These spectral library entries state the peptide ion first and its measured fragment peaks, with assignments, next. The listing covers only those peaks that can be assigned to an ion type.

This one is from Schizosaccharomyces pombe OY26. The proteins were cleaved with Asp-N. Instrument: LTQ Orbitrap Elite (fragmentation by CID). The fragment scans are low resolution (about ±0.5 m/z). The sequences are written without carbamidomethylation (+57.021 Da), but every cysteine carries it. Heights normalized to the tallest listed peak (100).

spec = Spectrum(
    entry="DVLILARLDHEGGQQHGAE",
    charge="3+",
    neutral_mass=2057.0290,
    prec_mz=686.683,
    peak_mz=[328.2,573.9,595.3,614.3,615.6,638.7,717.4,753.2,783.4,809.7,823.9,866.4,912.5,923.0,1009.6],
    intensity=[13.7,13.7,14.0,25.9,44.7,41.8,14.3,35.3,25.8,100.0,30.1,81.9,11.4,75.2,14.8],
    label=["b3","b10^2 or y11-H2O^2","b16^3","b17^3","y17^3","b11^2","y13^2","y14^2","y8","y15^2","b15^2","y16^2","y9","y17^2","b9"]
)
Conf.: confident